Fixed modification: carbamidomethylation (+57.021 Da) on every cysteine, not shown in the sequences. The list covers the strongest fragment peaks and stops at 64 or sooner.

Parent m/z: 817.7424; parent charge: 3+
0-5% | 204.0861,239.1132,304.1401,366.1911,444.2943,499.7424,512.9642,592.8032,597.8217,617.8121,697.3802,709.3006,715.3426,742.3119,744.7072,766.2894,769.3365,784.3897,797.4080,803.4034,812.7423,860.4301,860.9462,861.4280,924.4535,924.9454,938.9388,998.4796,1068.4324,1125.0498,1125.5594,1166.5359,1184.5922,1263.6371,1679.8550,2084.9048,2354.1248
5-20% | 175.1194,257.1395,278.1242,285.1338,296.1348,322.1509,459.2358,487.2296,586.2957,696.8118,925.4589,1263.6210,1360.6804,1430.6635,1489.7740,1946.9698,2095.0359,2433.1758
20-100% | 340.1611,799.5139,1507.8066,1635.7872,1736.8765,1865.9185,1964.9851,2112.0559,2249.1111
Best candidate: TTHFVEGGDHGNREDKINGLVR, very strong, 99%
Mods: none | Monoisotopic mass: 2450.2051 Da | Mass error: +0.1 ppm | Explained intensity: 78% | Bonds covered: 11 of 21 | Protein match: Large ribosomal subunit protein uL30 (NEMVEDRAFT_v1g245394, A7SHY5) | Location: 221-242 | Species: Nematostella vectensis | Neutral mass: 2450.205 Da
Marked peaks: [(175.1194, "y1"), (444.2943, "y4"), (799.5139, "y7"), (1507.8066, "y13"), (1679.8550, "y15"), (1736.8765, "y16"), (1865.9185, "y17"), (1964.9851, "y18"), (2112.0559, "y19"), (2249.1111, "y20"), (340.1611, "b3"), (487.2296, "b4"), (586.2957, "b5"), (715.3426, "b6"), (769.3365, "b14 2+"), (803.4034, "y14-NH3 2+"), (860.4301, "y16-NH3 2+"), (924.4535, "y17-H2O 2+"), (924.9454, "y17-NH3 2+"), (1946.9698, "y18-H2O"), (2095.0359, "y19-NH3"), (322.1509, "b3-H2O"), (938.9388, "b17-NH3 2+"), (459.2358, "a4"), (239.1132, "internal TH"), (257.1395, "internal HF-CO"), (285.1338, "internal HF")]

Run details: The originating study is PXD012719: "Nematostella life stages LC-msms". The sample derives from Nematostella vectensis. Enzyme used for proteolysis: trypsin. Spectrometer: Q Exactive. Fragment m/z values are singly charged equivalents where a charge could be assigned, and as recorded otherwise.